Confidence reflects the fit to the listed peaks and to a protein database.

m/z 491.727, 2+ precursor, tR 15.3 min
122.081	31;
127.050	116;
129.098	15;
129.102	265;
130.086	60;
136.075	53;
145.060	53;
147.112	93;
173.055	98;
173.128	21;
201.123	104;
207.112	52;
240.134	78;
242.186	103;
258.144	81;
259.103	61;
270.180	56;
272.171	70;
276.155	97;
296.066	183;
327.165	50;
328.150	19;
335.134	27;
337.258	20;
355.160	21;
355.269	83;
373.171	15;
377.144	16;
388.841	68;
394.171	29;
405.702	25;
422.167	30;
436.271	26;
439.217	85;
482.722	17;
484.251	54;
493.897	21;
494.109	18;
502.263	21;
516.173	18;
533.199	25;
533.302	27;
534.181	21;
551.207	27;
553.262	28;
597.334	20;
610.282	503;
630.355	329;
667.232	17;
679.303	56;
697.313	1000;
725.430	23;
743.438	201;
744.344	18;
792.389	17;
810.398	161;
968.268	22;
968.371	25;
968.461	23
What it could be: {"GDLSGNYEK": "secure"}
Molecular formula: C41H63N11O17
Bonds covered: 7 of 8
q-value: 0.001
Precursor neutral mass: 981.439 Da
Peak labels:
147.112: y1
276.155: y2
439.217: y3
553.262: y4
610.282: y5
697.313: y6
810.398: y7
405.702: y7 2+
173.055: b2
373.171: b4
129.102: y1-H2O
130.086: y1-NH3
679.303: y6-H2O
792.389: y7-H2O
355.160: b4-H2O
145.060: a2
258.144: a3
482.722: prec-H2O 2+
173.128: internal-LS-CO
201.123: internal-LS
259.103: internal-SGN
335.134: internal-GNY
422.167: internal-SGNY
136.075: immonium Y

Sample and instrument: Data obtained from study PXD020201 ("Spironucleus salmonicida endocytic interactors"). The specimen is from Spironucleus salmonicida. The study looks at the endocytic system of Giardia lamblia and related metamonads, including clathrin heavy chain (CHC) and light chain across lineages. For Spironucleus salmonicida, HA-tagged CHC interactors were identified by native (non-cross-linked) co-immunoprecipitation, with co-IPs from non-transgenic wild-type parasites as controls. Experimental condition: extract: native anti-HA co-immunoprecipitation eluate. The sample was digested using trypsin. For these measurements the instrument was Orbitrap Fusion Lumos.